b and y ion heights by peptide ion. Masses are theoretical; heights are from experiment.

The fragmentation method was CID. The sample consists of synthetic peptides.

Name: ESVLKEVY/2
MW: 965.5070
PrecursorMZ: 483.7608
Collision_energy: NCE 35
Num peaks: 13
182.08 100 y1
269.65 2 y4^2+
281.15 5 y2
316.15 3 b3
375.72 5 y6^2+
393.22 6 b7^2+
410.19 5 y3
429.23 3 b4
538.29 48 y4
651.37 18 y5
686.37 2 b6
750.44 8 y6
785.44 39 b7

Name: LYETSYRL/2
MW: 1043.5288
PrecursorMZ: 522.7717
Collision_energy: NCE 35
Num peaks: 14
277.15 43 b2
288.20 4 y2
384.70 1 y6^2+
406.20 16 b3
451.27 15 y3
457.22 31 b7^2+
466.23 8 y7^2+
507.24 7 b4
538.30 19 y4
594.28 4 b5
639.35 44 y5
768.39 100 y6
913.44 5 b7
931.45 5 y7

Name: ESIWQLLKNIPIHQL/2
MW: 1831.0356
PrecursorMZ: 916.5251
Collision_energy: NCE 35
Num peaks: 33
330.17 2 b3
397.22 30 y3
499.79 1 b8^2+
510.30 3 y4
516.25 3 b4
538.33 2 y9^2+
556.81 2 b9^2+
607.36 100 y5
613.35 3 b10^2+
644.30 4 b5
658.91 23 y11^2+
661.88 1 b11^2+
718.42 1 b12^2+
720.44 14 y6
751.95 16 y12^2+
757.39 10 b6
786.95 52 b13^2+
808.49 6 y13^2+
834.48 23 y7
850.98 96 b14^2+
852.00 48 y14^2+
870.47 16 b7
962.58 33 y8
998.57 3 b8
1075.66 22 y9
1112.61 12 b9
1188.75 15 y10
1225.69 84 b10
1316.80 3 y11
1322.75 3 b11
1435.83 29 b12
1502.88 2 y12
1572.89 7 b13

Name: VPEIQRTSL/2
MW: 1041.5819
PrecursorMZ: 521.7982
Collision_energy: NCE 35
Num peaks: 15
197.13 3 b2
219.13 1 y2
326.17 4 b3
412.73 1 b7^2+
439.26 3 b4
456.25 7 b8^2+
472.26 100 y8^2+
476.28 5 y4
567.31 1 b5
604.34 10 y5
717.43 9 y6
723.41 1 b6
824.46 2 b7
846.47 12 y7
943.52 4 y8

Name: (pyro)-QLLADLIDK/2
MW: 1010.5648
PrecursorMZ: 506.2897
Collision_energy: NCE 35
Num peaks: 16
147.11 2 y1
225.12 6 b2
244.66 3 y4^2+
262.14 23 y2
338.21 49 b3
375.22 19 y3
394.23 49 y7^2+
409.24 56 b4
488.31 48 y4
524.27 21 b5
603.33 100 y5
637.36 22 b6
674.37 47 y6
750.44 26 b7
787.46 6 y7
865.47 6 b8

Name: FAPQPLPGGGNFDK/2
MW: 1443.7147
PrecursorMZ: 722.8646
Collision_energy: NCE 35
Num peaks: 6
444.22 3 b4
613.81 100 y12^2+
649.33 2 y13^2+
654.36 4 b6
791.37 7 y8
1001.51 20 y10

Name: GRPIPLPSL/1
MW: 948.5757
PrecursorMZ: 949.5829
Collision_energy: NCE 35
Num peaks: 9
316.19 100 y3
424.27 25 b4
429.27 5 y4
526.32 80 y5
634.40 40 b6
731.46 5 b7
736.46 35 y7
818.49 40 b8
892.56 5 y8